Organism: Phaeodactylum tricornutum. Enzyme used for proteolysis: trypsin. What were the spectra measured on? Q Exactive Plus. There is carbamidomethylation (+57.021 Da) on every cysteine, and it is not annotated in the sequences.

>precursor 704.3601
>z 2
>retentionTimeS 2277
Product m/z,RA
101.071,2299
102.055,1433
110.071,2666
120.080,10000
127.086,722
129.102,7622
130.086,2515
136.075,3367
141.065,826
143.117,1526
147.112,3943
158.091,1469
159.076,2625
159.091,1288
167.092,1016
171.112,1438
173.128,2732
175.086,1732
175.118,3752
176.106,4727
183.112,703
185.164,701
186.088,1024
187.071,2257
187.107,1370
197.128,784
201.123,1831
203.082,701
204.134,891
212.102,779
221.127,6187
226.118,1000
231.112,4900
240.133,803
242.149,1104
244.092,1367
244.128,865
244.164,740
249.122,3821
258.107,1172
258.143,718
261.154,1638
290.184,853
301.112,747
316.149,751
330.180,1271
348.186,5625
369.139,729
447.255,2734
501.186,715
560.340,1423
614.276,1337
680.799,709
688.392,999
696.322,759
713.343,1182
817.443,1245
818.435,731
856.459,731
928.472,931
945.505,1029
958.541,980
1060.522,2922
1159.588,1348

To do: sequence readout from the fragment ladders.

The precursor is at m/z 704.3601, its charge is 2+, and its neutral mass is 1406.706 Da.

y series, read from the C-terminus, starting from water plus a proton (19.018):
y1 147.112: +128.094 = K
y2 261.154: +114.042 = N
y4 447.255: +186.101 = a gap, perhaps S + V
y5 560.340: +113.085 = L/I
y6 688.392: +128.052 = Q
y7 817.443: +129.051 = E
y8 945.505: +128.062 = Q
y10 1159.588: +214.083 = a gap, perhaps D + V
What is left from the last y ion to MH+: 248.12 = a gap, perhaps F + T

Start at 1.007 (a proton) and follow the b series from the N-terminus:
b2 249.122: +248.115 = a gap, perhaps F + T
b3 348.186: +99.064 = V
b ion 1060.522: +712.336 = an open gap
Step from the final b ion to the whole peptide (MH+ - H2O): 329.18 = an open gap

Joining the ladders at b 348.186 and y 945.505: 115.03 = D
Joining the ladders at b 1060.522 and y 447.255: 99.06 = V
Joining the ladders at b 1060.522 and y 261.154: 87.04 = S

So far the sequence reads <gap 248.115>VDQEQLVSNK, with masses in place of the unread parts. Leu and Ile weigh the same, so both are written L.

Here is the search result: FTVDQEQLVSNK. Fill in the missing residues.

248.115 = FT (calculated 248.116)
Its calculated mass is 1406.704 Da, and the precursor gives 1406.706.

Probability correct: 0.99
Labelled peaks:
- 101.071: Imm-Q
- 102.055: Imm-E
- 120.080: Imm-F
- 129.102: y1-H2O
- 130.086: y1-NH3
- 147.112: y1
- 173.128: internal-TV-CO
- 183.112: internal-TV-H2O
- 187.107: internal-VS
- 201.123: internal-TV
- 221.127: a2
- 231.112: b2-H2O
- 242.149: internal-QL
- 244.092: internal-DQ
- 244.128: y2-NH3
- 249.122: b2
- 258.107: internal-QE
- 261.154: y2
- 316.149: internal-TVD
- 330.180: b3-H2O
- 348.186: b3
- 447.255: y4
- 560.340: y5
- 688.392: y6
- 817.443: y7
- 928.472: y8-NH3
- 945.505: y8
- 1060.522: b9
- 1159.588: y10